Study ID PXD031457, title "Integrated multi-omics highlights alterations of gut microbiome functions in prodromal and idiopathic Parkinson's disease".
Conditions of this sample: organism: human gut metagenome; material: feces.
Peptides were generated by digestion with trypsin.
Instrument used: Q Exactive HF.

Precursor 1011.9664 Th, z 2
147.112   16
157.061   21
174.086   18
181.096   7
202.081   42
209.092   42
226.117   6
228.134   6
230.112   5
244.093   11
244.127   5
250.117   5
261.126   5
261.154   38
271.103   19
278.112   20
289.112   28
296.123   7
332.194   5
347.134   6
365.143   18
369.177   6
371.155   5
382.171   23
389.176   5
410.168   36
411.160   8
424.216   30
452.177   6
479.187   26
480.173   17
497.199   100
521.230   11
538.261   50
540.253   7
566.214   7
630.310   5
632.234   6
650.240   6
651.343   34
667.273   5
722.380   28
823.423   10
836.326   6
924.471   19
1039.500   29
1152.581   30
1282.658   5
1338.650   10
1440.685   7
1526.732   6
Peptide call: (-17.03)-QPSNSSTGELDTTALNYNK
Conf.: 99%
Lower-ranked matches: none in contention
Theoretical neutral mass: 2021.9178 Da; Error: +0.2 ppm; Bond coverage: 15 of 18; Order taken from the database: Q1-P2, S6-T7, G8-E9
Fragment annotation: 497.20 is b5 | 538.26 is y4 | 202.08 is int(SN) | 209.09 is b2 | 261.15 is y2 | 410.17 is b4 | 651.34 is y5 | 424.22 is y3 | 1152.58 is y10 | 1039.50 is y9 | 289.11 is int(SNS) | 722.38 is y6 | 479.19 is b5-H2O | 382.17 is a4 | 278.11 is b3-H2O | 924.47 is y8 | 271.10 is int(SNS-H2O) | 174.09 is int(SN-CO) | 480.17 is b5-NH3 | 147.11 is y1 | 521.23 is y4-NH3 | 1338.65 is y12 | 823.42 is y7 | 566.21 is b6-H2O | 181.10 is a2 | 296.12 is b3 | 228.13 is int(LN) | 1526.73 is y14 | 244.13 is y2-NH3 | 667.27 is b7-H2O